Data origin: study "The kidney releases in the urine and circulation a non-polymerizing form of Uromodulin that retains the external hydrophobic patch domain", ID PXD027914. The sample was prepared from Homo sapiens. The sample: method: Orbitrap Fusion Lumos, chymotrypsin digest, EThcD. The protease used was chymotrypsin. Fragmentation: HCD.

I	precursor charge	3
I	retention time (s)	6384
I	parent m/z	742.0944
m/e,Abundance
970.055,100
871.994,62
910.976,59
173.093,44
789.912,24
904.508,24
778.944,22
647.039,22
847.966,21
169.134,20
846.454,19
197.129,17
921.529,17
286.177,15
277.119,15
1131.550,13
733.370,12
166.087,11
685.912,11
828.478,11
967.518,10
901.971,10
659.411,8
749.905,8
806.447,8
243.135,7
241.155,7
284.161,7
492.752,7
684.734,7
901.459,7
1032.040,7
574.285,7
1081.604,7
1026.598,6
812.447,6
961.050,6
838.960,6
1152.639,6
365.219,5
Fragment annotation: y7 (659.41) | y14(2+) (685.91) | y16(2+) +AD (778.94) | y17(2+) +V (828.48) | y18(2+) +S (871.99) | y19(2+) +V (921.53) | y20(2+) +P (970.06) | y20(3+) (647.04) | y21(2+) +L (1026.60) | y21(3+) (684.73) | b2 +TA (173.09) | b3 +L (286.18) | y20-18(2+) (961.05) | b4-18 (365.22) | b18-17(2+) (838.96) | int PV-28 (169.13) | int PV (197.13) | int PVS (284.16)
Potential peptides: {"TALPVSVADGRISVAQGASKALL": 0.90}
Formula: C97H170N28O31
Calculated monoisotopic mass: 2223.2587 Da
Intensity explained: 57%
Protein match: IgGFc-binding protein (FCGBP, Q9Y6R7)
Residues: 4163-4185
Taxon: Homo sapiens
Measured neutral mass: 2223.261 Da
Order taken from the database: T1-A2, A8-D9, G10-Q16, G17-L23